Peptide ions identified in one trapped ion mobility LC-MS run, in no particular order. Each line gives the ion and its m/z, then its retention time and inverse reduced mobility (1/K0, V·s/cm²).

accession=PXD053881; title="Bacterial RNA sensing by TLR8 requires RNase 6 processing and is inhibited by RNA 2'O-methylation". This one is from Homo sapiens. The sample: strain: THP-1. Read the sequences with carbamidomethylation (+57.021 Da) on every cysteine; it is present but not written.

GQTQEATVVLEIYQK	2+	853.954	64.0	1.075
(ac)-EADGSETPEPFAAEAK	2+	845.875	44.1	1.021
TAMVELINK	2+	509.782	40.6	0.835
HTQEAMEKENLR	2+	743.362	6.9	1.025
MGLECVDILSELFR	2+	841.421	93.9	1.087
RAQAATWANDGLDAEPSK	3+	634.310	30.9	0.863
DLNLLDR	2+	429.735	49.4	0.770
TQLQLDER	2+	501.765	19.3	0.843
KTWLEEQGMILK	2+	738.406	60.4	1.017
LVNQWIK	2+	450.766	36.7	0.791
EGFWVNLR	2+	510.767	67.2	0.832
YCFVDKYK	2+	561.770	24.1	0.884
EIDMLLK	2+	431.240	50.1	0.804
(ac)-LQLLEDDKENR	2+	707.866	45.6	1.007
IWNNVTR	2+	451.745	18.1	0.793
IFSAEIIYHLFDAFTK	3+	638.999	95.1	0.881
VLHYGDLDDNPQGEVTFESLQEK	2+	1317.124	67.1	1.338
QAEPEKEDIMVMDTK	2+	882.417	34.6	1.071
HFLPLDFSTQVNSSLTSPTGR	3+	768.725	77.1	0.894
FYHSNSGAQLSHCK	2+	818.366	7.5	1.127
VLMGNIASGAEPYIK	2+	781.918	65.9	1.051
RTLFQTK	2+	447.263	10.0	0.797